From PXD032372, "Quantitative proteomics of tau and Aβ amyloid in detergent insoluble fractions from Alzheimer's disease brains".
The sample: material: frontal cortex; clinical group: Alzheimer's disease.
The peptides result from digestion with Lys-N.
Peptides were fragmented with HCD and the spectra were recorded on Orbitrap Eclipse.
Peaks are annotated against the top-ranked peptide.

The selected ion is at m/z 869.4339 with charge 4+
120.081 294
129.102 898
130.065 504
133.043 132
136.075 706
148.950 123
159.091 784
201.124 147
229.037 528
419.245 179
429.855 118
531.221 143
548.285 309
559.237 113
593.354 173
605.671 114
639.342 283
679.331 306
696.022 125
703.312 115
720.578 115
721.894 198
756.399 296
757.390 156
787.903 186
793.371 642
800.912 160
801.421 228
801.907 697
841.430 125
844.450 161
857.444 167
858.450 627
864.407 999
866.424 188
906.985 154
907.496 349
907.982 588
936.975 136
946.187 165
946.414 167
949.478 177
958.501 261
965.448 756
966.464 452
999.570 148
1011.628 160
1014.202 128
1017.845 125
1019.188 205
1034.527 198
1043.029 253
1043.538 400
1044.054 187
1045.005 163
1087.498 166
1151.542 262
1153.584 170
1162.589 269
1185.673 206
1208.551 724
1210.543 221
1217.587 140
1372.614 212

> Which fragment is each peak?
ion	m/z
y3 +RIM	419.245
y4 +E	548.285
y5 +M	679.331
y6 +N	793.371
y7 +A	864.407
y8 +T	965.448
y9 +W	1151.542
y10 +G	1208.551
b9	1011.628
b11 2+ +SS	593.354
b13 2+ +PC(+57.02)	721.894
b14 2+ +C(+57.02)	801.907
b15 2+ +I	858.450
b16 2+ +V	907.982
b17 2+ +T	958.501
b17 3+	639.342
b20 3+ +STY	756.399
b21 2+ +G	1162.589
b19-H2O 2+	1043.538
b21-H2O 2+	1153.584
int. VT	201.124
imm(C(cam))	133.043
imm(Y)	136.075
imm(W)	159.091

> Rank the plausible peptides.
KVTISNRLVSSPC(+57.02)C(+57.02)IVTSTYGWTANMERIM
Confidence in the match: very high, 99%

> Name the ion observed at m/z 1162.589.
m/z 1162.589 is assigned as b21 2+, that is, the first 21 residues (KVTISNRLVSSPCCIVTSTYG), charge 2+.

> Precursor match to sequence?
Calculated m/z 869.4305 implies an error of +3.9 ppm.

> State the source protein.
Heat shock protein HSP 90-beta (HSP90AB1, P08238), residues 577 to 606.

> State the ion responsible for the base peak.
Ion y7 is the peak at m/z 864.407: the last 7 residues (ANMERIM), charge 1+.